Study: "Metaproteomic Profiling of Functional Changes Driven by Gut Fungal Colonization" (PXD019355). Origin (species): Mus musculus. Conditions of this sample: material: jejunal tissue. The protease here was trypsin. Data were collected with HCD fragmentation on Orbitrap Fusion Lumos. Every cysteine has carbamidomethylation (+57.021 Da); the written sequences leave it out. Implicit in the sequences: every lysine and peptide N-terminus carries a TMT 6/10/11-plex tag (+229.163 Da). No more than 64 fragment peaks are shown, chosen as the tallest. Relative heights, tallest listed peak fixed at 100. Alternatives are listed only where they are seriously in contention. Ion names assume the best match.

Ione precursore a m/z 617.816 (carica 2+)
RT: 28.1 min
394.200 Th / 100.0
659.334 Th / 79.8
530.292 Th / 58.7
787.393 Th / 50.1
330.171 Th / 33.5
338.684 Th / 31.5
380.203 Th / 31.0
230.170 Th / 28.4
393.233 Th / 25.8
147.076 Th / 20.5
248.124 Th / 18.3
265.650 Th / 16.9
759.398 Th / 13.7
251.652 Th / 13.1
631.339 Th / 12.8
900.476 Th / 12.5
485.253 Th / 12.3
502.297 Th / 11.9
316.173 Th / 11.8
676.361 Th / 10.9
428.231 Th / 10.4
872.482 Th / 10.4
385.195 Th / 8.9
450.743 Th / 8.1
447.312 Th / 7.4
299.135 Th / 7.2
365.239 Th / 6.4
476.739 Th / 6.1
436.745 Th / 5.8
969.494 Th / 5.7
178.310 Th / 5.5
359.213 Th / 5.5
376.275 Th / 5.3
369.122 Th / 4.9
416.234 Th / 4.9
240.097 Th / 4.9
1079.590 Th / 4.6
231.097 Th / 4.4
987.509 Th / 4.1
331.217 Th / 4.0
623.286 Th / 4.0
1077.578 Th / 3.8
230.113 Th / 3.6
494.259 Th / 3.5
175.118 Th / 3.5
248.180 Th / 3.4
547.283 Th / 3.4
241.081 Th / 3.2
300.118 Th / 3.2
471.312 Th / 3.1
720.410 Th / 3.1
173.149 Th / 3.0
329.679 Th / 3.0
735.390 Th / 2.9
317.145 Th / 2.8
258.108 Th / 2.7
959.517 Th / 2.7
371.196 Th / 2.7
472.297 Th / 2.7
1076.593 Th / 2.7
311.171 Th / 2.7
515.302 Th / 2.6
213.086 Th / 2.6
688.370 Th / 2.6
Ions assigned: 147.076 [y1], 248.124 [y2], 393.233 [b1], 530.292 [b2], 659.334 [b3], 787.393 [b4], 394.200 [b4 2+], 900.476 [b5], 450.743 [b5 2+], 987.509 [b6], 494.259 [b6 2+], 230.113 [y2-H2O], 231.097 [y2-NH3], 317.145 [y3-H2O], 385.195 [b4-H2O 2+], 969.494 [b6-H2O], 485.253 [b6-H2O 2+], 365.239 [a1], 502.297 [a2], 631.339 [a3], 759.398 [a4], 872.482 [a5], 959.517 [a6], 240.097 [internal-EQ-H2O], 258.108 [internal-EQ], 230.170 [intact tag]
First choice: YHEQLSTQ, probability 99%
Formula: C51[13C]4H84N13[15N]O18 | Calculated monoisotopic mass: 1233.6193 Da | Share of listed intensity explained: 65% | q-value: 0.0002 | Measured neutral mass: 1233.617 Da | Peptide ends: one end was not made by the enzyme